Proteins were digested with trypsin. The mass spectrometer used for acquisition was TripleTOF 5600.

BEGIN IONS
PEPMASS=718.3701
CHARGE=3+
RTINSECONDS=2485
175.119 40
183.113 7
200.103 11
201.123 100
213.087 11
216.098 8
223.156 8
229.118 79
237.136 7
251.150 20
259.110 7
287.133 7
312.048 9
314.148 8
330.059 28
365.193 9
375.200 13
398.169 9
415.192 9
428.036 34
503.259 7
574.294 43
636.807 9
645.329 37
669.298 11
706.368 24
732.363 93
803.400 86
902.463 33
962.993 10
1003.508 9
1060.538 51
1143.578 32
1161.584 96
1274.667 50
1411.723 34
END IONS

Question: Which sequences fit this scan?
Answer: VETNAGAVHLTGTVASAAQAER (confidence 99%)

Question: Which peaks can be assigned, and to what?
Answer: y1 (175.119); y3 (375.200); y4 (503.259); y5 (574.294); y6 (645.329); y7 (732.363); y8 (803.400); y9 (902.463); y10 (1003.508); y11 (1060.538); y12 (1161.584); y13 (1274.667); y14 (1411.723); y14 2+ (706.368); y20 2+ (962.993); b2 (229.118); y2-NH3 (287.133); y12-H2O (1143.578); a2 (201.123); internal AQ (200.103); internal TN (216.098); internal HL-CO (223.156); internal VH (237.136); internal HL (251.150); internal NAGA (314.148); internal GAVH (365.193)

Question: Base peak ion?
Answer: The peak at m/z 201.123 comes from a2, that is, the first 2 residues (VE), charge 1+, minus CO.

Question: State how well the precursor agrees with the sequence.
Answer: Theoretical m/z 718.3697; mass error +0.6 ppm.

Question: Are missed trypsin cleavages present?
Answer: Count: 0.